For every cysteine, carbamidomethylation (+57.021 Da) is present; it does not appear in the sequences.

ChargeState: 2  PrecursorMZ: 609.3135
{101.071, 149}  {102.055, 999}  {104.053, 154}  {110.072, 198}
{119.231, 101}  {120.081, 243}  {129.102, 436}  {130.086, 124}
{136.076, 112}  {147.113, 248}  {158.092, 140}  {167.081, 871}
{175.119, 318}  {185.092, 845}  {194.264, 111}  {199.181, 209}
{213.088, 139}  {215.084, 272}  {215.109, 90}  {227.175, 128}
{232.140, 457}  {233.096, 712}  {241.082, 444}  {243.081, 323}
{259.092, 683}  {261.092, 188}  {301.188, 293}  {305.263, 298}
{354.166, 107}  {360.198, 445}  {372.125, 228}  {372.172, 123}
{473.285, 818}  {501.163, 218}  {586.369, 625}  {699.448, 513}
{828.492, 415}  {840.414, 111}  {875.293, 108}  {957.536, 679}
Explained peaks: imm(Q) at 101.07; a1 at 102.06; imm(M) at 104.05; y1-NH3 at 158.09; y1 at 175.12; int. LI-CO at 199.18; int. LI at 227.18; y2 at 232.14; a2 at 233.10; int. EE-H2O at 241.08; b2-H2O at 243.08; int. EE at 259.09; b2 at 261.09; y3 at 360.20; b3-H2O at 372.13; y4 at 473.29; b4-H2O at 501.16; y5 at 586.37; y6 at 699.45; y7 at 828.49; b7-H2O at 840.41; y8 at 957.54
Top hit: EMEELILQGR (0.99)
PTMs: none
Formula: C51H88N14O18S
Calculated mass: 1216.6122 Da
Mass error: +0.2 ppm
Protein match: Pseudouridine synthase (H16_A2309, Q0K9B6)
Location: 240-249
Species: Cupriavidus necator
Precursor neutral mass: 1216.612 Da
Residues whose order the peaks leave open: E1-M2

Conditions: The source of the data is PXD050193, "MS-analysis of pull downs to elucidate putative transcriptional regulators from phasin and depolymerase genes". Species of origin: Cupriavidus necator H16. Sample conditions: strain: Re2058/pCB113 (derived from H16); material: promoter pull-down eluate from crude protein extract; medium: mineral salts medium with canola oil and urea; treatment: promoter DNA pull-down. Proteins were proteolysed with trypsin. Instrument: Q Exactive HF. Where isotope peaks gave a fragment's charge, it was converted to its singly charged m/z.